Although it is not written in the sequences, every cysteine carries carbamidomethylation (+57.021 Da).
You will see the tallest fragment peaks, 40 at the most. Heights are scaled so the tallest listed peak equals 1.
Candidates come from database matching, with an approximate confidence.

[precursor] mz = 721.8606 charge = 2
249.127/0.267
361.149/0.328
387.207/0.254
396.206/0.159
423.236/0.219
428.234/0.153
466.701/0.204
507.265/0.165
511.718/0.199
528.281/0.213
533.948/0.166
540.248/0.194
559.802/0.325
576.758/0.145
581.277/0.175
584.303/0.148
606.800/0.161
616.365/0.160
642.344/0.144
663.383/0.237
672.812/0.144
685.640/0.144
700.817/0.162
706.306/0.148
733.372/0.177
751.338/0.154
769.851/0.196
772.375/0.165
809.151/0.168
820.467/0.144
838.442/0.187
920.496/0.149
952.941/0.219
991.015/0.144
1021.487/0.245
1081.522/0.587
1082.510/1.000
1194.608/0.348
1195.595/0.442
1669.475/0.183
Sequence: FFKPAMPFDLMV
Reliability: tentative, 50%
Lower-ranked matches: -
Assigned peaks:
  249.127 y2
  423.236 b3
  1081.522 b9
  1194.608 b10

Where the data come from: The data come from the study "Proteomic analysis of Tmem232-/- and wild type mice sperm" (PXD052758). Derived from Mus musculus. Conditions of this sample: material: sperm from caudal epididymis; time: 8 weeks old; multiplexed genotypes: Tmem232 knockout and wild type. Digestion was done with trypsin. Tandem mass spectra were obtained on timsTOF Pro. Fragment m/z values are singly charged equivalents where a charge could be assigned, and as recorded otherwise.